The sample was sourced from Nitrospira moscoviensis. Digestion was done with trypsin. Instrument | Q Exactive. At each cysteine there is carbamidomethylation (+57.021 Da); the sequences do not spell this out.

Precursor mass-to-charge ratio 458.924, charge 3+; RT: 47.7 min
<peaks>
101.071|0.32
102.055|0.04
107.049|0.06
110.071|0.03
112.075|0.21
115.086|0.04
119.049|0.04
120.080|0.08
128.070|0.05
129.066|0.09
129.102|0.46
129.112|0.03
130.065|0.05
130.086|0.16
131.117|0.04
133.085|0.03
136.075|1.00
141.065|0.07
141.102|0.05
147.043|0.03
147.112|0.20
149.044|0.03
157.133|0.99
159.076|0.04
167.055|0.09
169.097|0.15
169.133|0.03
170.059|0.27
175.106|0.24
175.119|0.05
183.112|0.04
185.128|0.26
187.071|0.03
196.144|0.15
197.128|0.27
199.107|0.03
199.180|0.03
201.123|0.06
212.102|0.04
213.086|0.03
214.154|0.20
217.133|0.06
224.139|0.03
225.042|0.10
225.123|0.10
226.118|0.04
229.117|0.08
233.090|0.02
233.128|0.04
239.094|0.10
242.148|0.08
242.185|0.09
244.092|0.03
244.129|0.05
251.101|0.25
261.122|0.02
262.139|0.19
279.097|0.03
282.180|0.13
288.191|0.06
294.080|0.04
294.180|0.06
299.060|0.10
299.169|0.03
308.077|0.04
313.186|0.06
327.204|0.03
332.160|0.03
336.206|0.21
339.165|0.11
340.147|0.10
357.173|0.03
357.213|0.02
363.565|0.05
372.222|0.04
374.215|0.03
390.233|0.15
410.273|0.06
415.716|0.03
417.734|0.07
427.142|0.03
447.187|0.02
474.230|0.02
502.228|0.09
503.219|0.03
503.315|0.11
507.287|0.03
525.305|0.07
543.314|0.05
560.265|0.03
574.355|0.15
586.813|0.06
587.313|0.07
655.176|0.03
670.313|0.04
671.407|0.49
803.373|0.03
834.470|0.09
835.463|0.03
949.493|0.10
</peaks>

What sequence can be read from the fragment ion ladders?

The precursor at m/z 458.924, charge 3+, has a neutral mass of 1373.750 Da.

Start at 19.018 (water plus a proton) and follow the y series from the C-terminus:
y1 147.112: +128.094 = K
y2 262.139: +115.027 = D
y3 390.233: +128.094 = K
y4 503.315: +113.082 = L/I
y5 574.355: +71.040 = A
y6 671.407: +97.052 = P
y7 834.470: +163.063 = Y
y8 949.493: +115.023 = D
Whole peptide (MH+) minus the last y ion: 425.26 = residues left unassigned

Stepping through the b ions from the N-terminus, beginning from a proton (1.007):
b2 185.128: +184.121 = a mass that would fit A + L/I
b3 313.186: +128.058 = Q

Between the cleavages of b 313.186 and y 949.493, by the precursor mass: 113.09 = L/I

These steps get as far as (184.121 Da)QLDYPALKDK, leaving the gaps open. I and L are not distinguished.

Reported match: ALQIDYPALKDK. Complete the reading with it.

184.121 = AL (calculated 184.121)
Whole peptide: calculated 1373.755 Da, measured 1373.750.

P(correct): 99%
Identified fragments: 101.07 (imm. Q); 129.10 (y1-H2O); 130.09 (y1-NH3); 136.08 (imm. Y); 141.10 (internal PA-CO); 147.11 (y1); 157.13 (a2); 169.10 (internal PA); 185.13 (b2); 201.12 (internal ID-CO); 214.15 (internal LQ-CO); 229.12 (internal ID); 233.13 (internal YP-CO); 242.15 (internal LQ); 242.19 (internal LK); 244.13 (y2-H2O); 251.10 (internal DY-CO); 261.12 (internal YP); 262.14 (y2); 279.10 (internal DY); 282.18 (internal PAL); 313.19 (b3); 327.20 (y6-H2O++); 332.16 (internal YPA); 336.21 (y6++); 357.17 (internal QID); 357.21 (internal LKD); 372.22 (y3-H2O); 390.23 (y3); 410.27 (internal PALK); 417.73 (y7++); 447.19 (internal DYPA); 503.32 (y4); 574.36 (y5); 586.81 (y10-H2O++); 587.31 (y10-NH3++); 671.41 (y6); 834.47 (y7); 949.49 (y8)